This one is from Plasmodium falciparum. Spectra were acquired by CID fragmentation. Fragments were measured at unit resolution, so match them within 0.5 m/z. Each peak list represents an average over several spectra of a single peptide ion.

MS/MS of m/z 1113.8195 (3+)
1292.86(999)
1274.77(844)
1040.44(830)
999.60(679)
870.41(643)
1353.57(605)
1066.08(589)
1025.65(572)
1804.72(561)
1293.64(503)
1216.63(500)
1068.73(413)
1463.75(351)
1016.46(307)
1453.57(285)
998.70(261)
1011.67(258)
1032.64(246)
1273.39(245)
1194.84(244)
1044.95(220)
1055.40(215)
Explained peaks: 870.41 (y7) | 999.60 (y8 +E) | 1292.86 (b24²⁺) | 1011.67 (y18-H2O²⁺)
Possible peptides:
1) SPSDVKPLPS(+79.97)PDTDVPLSSVEIENPETS(+79.97)DQ | speculative, 10%
2) S(+79.97)PSDVKPLPSPDTDVPLSSVEIENPETS(+79.97)DQ | speculative, 10%
3) SPSDVKPLPS(+79.97)PDTDVPLSSVEIENPET(+79.97)SDQ | speculative, 5%
4) S(+79.97)PSDVKPLPSPDTDVPLSSVEIENPET(+79.97)SDQ | speculative, 5%